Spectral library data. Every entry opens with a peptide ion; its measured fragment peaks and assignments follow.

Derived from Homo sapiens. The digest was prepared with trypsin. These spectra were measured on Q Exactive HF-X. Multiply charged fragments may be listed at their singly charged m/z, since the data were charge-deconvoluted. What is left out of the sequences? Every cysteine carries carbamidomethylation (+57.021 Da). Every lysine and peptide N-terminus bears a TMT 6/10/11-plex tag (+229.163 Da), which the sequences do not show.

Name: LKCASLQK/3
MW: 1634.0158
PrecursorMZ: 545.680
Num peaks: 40
213.398 2
230.170 24 cleaved tag
315.259 3 a1
329.180 3 internal-SLQ
343.254 4 b1
376.276 9 y1
504.334 8 y2
617.419 4 y3
672.517 2 a2
700.512 4 b2
704.452 6 y4
775.490 3 y5
832.548 5 a3
860.543 6 b3
903.585 8 a4
931.581 8 b4
935.514 3 y6
973.611 3
990.617 5 a5
1018.613 14 b5
1103.702 6 a6
1131.696 5 b6
1137.655 3
1148.722 2
1231.759 2 a7
1250.742 3
1259.756 6 b7
1277.766 5
1292.777 8 y7
1318.772 5
1320.766 3
1322.773 7
1324.791 3
1326.785 8
1405.861 8
1459.878 3
1462.885 4
1477.898 99
1618.004 2
1635.024 100 precursor
Confidence: near certain

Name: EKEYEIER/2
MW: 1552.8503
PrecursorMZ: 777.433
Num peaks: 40
110.071 1
112.087 2 R-NH3 immonium
155.126 1
156.123 1
158.092 1 y1-NH3
158.136 1
159.139 1
173.150 1
175.119 16 y1
230.170 6 cleaved tag
359.213 1 b1
393.233 1
417.245 5 y3
423.260 1
474.241 2
506.317 2
611.859 1
698.371 1
709.351 4 y5
768.429 1 precursor-H2O^2+
845.515 3 b3
1109.628 4 a5
1137.621 12 b5
1195.654 4 y7
1221.621 1
1224.627 1
1250.703 4 b6
1324.698 2
1378.706 2
1379.739 4
1379.750 4 b7
1381.713 3
1395.731 17
1397.752 4
1398.739 20
1493.828 6
1511.837 1
1519.810 1
1536.835 9
1553.861 100 precursor
Confidence: near certain

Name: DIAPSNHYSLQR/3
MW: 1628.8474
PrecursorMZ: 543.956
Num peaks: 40
110.071 100 H immonium
158.092 8 y1-NH3
175.119 32 y1
185.165 11
213.160 7
214.858 9
230.170 66 cleaved tag
255.145 7
339.693 9
344.212 9
345.197 12 b1
353.690 8
359.212 8
362.203 27
376.276 29
401.234 8
403.722 8
417.265 13
445.261 51
447.231 28
458.281 15 b2
472.297 13
503.293 19 y4
516.335 15
529.318 25 b3
586.340 51
649.291 21
666.357 21 y5
695.404 15
762.374 17
827.446 12 b6
845.411 13
1047.692 11
1162.717 7
1233.757 9
1330.809 17
1417.841 10
1472.945 10
1475.969 24
1631.080 73
Confidence: near certain